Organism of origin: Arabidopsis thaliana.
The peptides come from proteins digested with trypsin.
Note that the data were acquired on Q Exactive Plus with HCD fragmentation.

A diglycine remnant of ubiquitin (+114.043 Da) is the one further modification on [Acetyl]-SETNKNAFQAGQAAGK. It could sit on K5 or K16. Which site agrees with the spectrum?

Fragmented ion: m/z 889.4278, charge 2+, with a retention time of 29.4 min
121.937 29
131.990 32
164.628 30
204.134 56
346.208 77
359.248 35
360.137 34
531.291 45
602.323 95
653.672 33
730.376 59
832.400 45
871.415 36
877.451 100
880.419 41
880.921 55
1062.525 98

The residue carrying it is K5: [Acetyl]-SETNK[GG]NAFQAGQAAGK. Placement on K5 fits y4 at 346.208, y7 at 602.323 and y9 at 877.451; placement on K16 does not.

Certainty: 0.99
Fragment annotation: 204.134 -> y2 | 346.208 -> y4 | 531.291 -> y6 | 602.323 -> y7 | 730.376 -> y8 | 877.451 -> y9 | 1062.525 -> y11 | 360.137 -> b3 | 880.419 -> parent-H2O++ | 880.921 -> parent-NH3++